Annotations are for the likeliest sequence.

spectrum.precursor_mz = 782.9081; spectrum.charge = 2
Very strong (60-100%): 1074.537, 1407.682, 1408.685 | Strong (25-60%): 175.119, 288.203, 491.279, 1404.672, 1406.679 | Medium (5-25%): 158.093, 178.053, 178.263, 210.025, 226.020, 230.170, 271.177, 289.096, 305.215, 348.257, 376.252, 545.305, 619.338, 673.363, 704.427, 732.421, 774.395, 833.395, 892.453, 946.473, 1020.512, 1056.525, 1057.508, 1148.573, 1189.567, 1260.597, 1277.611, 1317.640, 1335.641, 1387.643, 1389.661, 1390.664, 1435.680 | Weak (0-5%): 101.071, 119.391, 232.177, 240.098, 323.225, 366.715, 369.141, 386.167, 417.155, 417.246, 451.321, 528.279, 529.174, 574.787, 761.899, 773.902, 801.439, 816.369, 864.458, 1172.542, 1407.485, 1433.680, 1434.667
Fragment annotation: y1 +R = 175.119; y2 +L = 288.203; y3 +E = 417.246; y4 +Q = 545.305; y5 +Q = 673.363; y6 +C(cam) = 833.395; y7 +L = 946.473; y8 +Q = 1074.537; y9 +D = 1189.567; b1 +(tmtpro)-A = 376.252; b2 +D = 491.279; b3 +Q = 619.338; b4 +L = 732.421; b5 +C(cam) = 892.453; b6 +Q = 1020.512; b7 +Q = 1148.573; b8 +E = 1277.611; y1-NH3 = 158.093; y2-NH3 = 271.177; y4-NH3 = 528.279; y6-NH3 = 816.369; y8-H2O = 1056.525; y8-NH3 = 1057.508; y9-NH3 = 1172.542; b8-NH3 = 1260.597; a1 = 348.257; a4 = 704.427; a5 = 864.458; precursor-H2O++ = 773.902; precursor-NH3++ = 774.395; internal C(cam)Q = 289.096; internal QQE = 386.167; internal C(cam)QQ = 417.155; immonium Q = 101.071; whole tag = 305.215
Putative IDs:
- (tmtpro)-ADQLC(cam)QQELR, 0.99
Formula: C58[13C]7H110N18[15N]2O22S
Cleavages seen: 9 of 9
Organism: Mus musculus
Observed mass: 1563.802 Da
Order not fixed by the main ion series: none

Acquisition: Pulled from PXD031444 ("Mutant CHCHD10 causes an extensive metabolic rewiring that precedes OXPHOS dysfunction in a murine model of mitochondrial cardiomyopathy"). The sample originates from Mus musculus. Conditions of this sample: material: heart. Enzymatic digestion was performed using trypsin. Which instrument and fragmentation? Orbitrap Fusion Lumos and HCD.